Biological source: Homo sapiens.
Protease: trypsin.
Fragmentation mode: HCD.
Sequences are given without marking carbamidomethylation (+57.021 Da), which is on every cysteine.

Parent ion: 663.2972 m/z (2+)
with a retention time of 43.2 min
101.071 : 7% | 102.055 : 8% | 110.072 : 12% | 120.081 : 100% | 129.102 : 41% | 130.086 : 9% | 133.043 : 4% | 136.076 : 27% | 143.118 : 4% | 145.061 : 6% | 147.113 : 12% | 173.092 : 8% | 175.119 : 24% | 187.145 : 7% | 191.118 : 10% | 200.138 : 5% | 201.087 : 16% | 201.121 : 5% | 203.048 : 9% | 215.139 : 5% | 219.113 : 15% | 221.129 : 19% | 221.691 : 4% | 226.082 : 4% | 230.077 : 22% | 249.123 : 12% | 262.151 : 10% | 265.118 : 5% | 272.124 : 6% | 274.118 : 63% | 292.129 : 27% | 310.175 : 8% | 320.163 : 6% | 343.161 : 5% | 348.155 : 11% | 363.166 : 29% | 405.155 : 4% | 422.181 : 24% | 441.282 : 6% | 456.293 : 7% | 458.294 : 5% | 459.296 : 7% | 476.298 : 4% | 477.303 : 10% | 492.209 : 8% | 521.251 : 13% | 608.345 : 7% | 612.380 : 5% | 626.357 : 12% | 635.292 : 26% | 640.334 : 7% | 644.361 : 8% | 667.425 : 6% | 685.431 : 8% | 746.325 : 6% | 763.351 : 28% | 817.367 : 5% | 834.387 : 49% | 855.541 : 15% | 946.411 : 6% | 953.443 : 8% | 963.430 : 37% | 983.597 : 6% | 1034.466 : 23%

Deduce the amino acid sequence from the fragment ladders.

Since the precursor at m/z 663.2972 has charge 2+, its neutral mass is 1324.580 Da.

y fragments, read from the C-terminus, starting with one water and one proton (19.018):
y1 175.119: +156.101 = R
y2 262.151: +87.032 = S
y3 422.181: +160.030 = C(+57.02)
y4 521.251: +99.070 = V
y5 635.292: +114.041 = N
y6 763.351: +128.059 = Q
y7 834.387: +71.036 = A
y8 963.430: +129.043 = E
y9 1034.466: +71.036 = A
From the final y ion to the whole peptide (MH+): 291.12 = a gap that could be Q + Y

The b series goes from the N-terminus, and its starting value is a proton (1.007):
b ion 145.061: +144.054 = a gap that could be G + S
b ion 292.129: +147.068 = F
b ion 363.166: +71.037 = A
b ion 492.209: +129.043 = E

Reading, N- to C-terminus: [144.054 Da]FAEAQNVCSR (unresolved stretches are given as masses).

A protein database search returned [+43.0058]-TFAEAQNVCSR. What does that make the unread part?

Gap 144.054 -> [+43.0058]-T (144.053)
Peptide mass: 1324.583 Da (calculated).

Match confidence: 99%
Fragment assignments: 101.071 (imm(Q)), 102.055 (imm(E)), 120.081 (imm(F)), 133.043 (imm(C(cam))), 145.061 (b1+), 173.092 (internal AE-CO), 175.119 (y1+), 191.118 (internal FA-CO), 201.087 (internal AE), 219.113 (internal FA), 262.151 (y2+), 272.124 (internal AEA), 274.118 (b2-H2O+), 292.129 (b2+), 348.155 (internal FAE), 363.166 (b3+), 405.155 (y3-NH3+), 422.181 (y3+), 492.209 (b4+), 521.251 (y4+), 635.292 (y5+), 746.325 (y6-NH3+), 763.351 (y6+), 817.367 (y7-NH3+), 834.387 (y7+), 946.411 (y8-NH3+), 963.430 (y8+), 1034.466 (y9+)